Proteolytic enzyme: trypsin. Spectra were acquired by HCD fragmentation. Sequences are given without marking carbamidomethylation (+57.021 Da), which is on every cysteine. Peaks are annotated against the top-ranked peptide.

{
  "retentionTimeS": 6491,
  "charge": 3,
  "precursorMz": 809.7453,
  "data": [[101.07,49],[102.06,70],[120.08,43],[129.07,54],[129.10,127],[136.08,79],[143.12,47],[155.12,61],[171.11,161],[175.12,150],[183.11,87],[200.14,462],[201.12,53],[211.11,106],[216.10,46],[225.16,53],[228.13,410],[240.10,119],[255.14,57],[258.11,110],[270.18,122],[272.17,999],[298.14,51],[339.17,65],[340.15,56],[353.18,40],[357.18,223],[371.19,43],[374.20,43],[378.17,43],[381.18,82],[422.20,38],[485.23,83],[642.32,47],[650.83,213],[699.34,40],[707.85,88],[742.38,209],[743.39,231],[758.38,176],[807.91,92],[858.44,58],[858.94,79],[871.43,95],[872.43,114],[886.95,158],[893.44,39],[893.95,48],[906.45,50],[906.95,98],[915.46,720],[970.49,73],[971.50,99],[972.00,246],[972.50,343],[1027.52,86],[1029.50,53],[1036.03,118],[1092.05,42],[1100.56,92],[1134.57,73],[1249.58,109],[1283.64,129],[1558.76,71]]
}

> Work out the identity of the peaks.
y1+ = 175.12 | y2+ = 272.17 | y13++ = 650.83 | y14++ = 707.85 | y15++ = 758.38 | y16++ = 807.91 | y17++ = 858.44 | y18++ = 886.95 | y19++ = 915.46 | y20++ = 972.00 | y21++ = 1036.03 | y22++ = 1100.56 | b2+ = 228.13 | b3+ = 357.18 | b4+ = 485.23 | y2-NH3+ = 255.14 | y13-NH3+ = 1283.64 | y13-NH3++ = 642.32 | y14-NH3++ = 699.34 | y19-H2O++ = 906.45 | y19-NH3++ = 906.95 | y21-NH3++ = 1027.52 | b2-NH3+ = 211.11 | b3-H2O+ = 339.17 | b3-NH3+ = 340.15 | a2+ = 200.14 | LG-CO internal = 143.12 | LG internal = 171.11 | TV-H2O internal = 183.11 | TV internal = 201.12 | TN internal = 216.10 | EQ-H2O internal = 240.10 | EQ internal = 258.11 | LEQ-H2O internal = 353.18 | LEQ internal = 371.19 | Imm-Q = 101.07 | Imm-E = 102.06 | y17++ M+1 = 858.94 | y20++ M+1 = 972.50

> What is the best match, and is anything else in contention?
NLEQLGGTVTNPGGSGTSSRLEPR
Conf.: 0.99

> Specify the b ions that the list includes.
b2, b3 and b4.

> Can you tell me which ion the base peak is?
The ion y2+ gives the peak at m/z 272.17; it corresponds to the last 2 residues (PR), charge 1+.

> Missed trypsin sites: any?
1, located after R20.